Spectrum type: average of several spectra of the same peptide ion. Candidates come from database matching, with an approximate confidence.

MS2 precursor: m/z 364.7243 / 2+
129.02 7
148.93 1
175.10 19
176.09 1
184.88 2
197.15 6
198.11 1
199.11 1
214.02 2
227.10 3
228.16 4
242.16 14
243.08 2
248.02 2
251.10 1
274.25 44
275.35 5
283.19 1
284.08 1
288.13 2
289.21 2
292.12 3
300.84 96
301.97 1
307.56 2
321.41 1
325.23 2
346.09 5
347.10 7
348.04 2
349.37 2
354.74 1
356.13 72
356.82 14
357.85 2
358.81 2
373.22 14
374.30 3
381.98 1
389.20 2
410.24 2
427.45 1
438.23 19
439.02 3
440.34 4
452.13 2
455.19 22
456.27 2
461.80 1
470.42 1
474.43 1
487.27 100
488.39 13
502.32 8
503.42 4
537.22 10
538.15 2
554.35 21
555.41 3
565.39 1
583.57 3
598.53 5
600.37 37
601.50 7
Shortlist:
- GAINVVR - 98%
Calculated monoisotopic mass: 727.4341 Da
Peak identities:
175.10  y1
274.25  y2
373.22  y3
487.27  y4
600.37  y5
300.84  y5++
129.02  b2
242.16  b3
455.19  b5
554.35  b6
438.23  b5-NH3
537.22  b6-NH3
374.30  y3 isotope
456.27  b5 isotope
488.39  y4 isotope
538.15  b6-NH3 isotope
555.41  b6 isotope
601.50  y5 isotope

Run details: The sample comes from Plasmodium falciparum. The spectra were recorded with CID fragmentation. The fragment scans are low resolution (about ±0.5 m/z).